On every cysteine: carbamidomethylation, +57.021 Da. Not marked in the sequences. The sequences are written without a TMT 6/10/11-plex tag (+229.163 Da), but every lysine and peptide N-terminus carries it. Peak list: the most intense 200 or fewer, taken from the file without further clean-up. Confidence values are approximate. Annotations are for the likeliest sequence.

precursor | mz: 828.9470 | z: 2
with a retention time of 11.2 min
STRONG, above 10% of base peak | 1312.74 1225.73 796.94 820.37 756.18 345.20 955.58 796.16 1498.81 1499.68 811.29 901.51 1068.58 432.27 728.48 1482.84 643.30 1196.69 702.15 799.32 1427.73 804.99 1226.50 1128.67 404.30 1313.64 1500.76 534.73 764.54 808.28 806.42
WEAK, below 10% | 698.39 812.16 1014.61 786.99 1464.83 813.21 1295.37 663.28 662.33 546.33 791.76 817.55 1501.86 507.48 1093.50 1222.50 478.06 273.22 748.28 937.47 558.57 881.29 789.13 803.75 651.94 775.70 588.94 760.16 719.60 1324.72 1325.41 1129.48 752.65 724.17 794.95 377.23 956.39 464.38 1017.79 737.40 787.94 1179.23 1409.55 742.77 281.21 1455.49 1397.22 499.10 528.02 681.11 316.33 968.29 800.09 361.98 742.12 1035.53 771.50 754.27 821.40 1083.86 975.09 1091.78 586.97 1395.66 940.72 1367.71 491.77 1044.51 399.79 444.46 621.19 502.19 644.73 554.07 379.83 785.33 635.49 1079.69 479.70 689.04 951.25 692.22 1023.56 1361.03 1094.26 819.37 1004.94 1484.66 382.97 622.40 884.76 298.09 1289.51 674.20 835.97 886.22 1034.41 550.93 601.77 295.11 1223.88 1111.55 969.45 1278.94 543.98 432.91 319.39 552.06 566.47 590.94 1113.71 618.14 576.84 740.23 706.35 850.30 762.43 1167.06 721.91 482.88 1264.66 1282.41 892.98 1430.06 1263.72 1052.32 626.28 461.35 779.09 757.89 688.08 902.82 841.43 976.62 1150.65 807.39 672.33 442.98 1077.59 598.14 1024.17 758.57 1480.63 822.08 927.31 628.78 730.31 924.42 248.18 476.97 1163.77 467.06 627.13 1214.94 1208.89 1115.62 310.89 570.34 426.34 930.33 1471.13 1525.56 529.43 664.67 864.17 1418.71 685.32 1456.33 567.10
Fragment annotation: 461.35 = y4 | 901.51 = y8 | 1014.61 = y9 | 1128.67 = y10 | 1225.73 = y11 | 1312.74 = y12 | 345.20 = b1 | 432.27 = b2 | 643.30 = b4 | 955.58 = b7 | 1068.58 = b8 | 1196.69 = b9 | 1324.72 = b10 | 1482.84 = b12 | 626.28 = b4-NH3 | 1464.83 = b12-H2O | 404.30 = a2 | 728.48 = a5 | 820.37 = p-H2O^2 | 956.39 = b7 isotope | 1129.48 = y10 isotope | 1313.64 = y12 isotope
Putative peptide: DSPNLAQLQQASR
Certainty: 99%
Modified residues: only the fixed ones
Mass error: +0.0 ppm
Intensity explained: 36%
Cleavages seen: 10 of 12
Protein: Huntingtin-interacting protein 1 (HIP1, O00291)
Position in protein: 928-940
Taxon: Homo sapiens
Precursor neutral mass: 1655.879 Da
Residues whose order the peaks leave open: A6-Q7, A11-S12

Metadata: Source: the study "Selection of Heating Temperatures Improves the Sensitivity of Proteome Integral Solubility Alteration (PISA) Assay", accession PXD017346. This sample is of Homo sapiens origin. Recorded for this sample: material: cell line lysate. The digesting enzyme was trypsin. Measured on Orbitrap Fusion (CID). Fragment m/z values are accurate only to about 0.5.